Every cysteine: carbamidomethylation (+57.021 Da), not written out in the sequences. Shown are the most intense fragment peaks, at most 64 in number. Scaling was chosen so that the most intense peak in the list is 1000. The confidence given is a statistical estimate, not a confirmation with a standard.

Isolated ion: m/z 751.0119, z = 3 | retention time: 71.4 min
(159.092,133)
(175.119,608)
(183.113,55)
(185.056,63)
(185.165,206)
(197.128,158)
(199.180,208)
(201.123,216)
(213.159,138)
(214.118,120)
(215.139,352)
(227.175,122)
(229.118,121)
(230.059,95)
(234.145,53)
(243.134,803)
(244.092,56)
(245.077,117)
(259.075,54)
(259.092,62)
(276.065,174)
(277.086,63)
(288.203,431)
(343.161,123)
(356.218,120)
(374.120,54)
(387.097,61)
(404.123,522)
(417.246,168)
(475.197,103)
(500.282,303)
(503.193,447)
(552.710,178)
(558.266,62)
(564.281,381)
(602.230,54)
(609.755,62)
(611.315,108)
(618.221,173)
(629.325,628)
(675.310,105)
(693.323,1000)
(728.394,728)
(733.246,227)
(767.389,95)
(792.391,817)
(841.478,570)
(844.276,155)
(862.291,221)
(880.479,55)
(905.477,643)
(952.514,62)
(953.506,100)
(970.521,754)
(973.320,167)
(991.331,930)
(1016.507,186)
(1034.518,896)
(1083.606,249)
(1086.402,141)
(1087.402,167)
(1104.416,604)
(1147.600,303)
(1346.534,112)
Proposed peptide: CDQVDDEELIELVEM[Oxidation]E[Methyl]VR, favoured
Peak annotations: 693.323 -> y5; 991.331 -> b8; 1034.518 -> y8; 792.391 -> y6; 243.134 -> EL internal; 970.521 -> y8-CH4SO; 728.394 -> y6-CH4SO; 905.477 -> y7; 629.325 -> y5-CH4SO; 175.119 -> y1; 1104.416 -> b9; 841.478 -> y7-CH4SO; 404.123 -> b3; 503.193 -> b4; 564.281 -> y4; 215.139 -> EL-CO internal; 500.282 -> y4-CH4SO; 1147.600 -> y9; 1083.606 -> y9-CH4SO; 733.246 -> b6; 862.291 -> b7; 201.123 -> VE-CO internal; 199.180 -> LI-CO internal; 185.165 -> LV-CO internal; 1016.507 -> y8-H2O; 276.065 -> b2; 618.221 -> b5; 417.246 -> y3; 973.320 -> b8-H2O; 1087.402 -> b9-H2O+i; 844.276 -> b7-H2O; 1086.402 -> b9-H2O; 213.159 -> LV internal; 343.161 -> DQV internal; 227.175 -> LI internal; 229.118 -> VE internal; 356.218 -> ELI internal; 245.077 -> DE internal; 1346.534 -> b11; 675.310 -> y5-H2O; 475.197 -> a4; 277.086 -> EM[Oxidation] internal; 259.092 -> EE internal; 387.097 -> b3-NH3; 244.092 -> DQ internal; 374.120 -> DEE internal; 259.075 -> EM[Oxidation]-H2O internal

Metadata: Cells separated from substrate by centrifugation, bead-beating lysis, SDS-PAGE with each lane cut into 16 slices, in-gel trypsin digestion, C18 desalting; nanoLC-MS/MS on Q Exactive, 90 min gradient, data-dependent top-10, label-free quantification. Protease used: trypsin. Mass spectrometer Q Exactive, fragmentation HCD.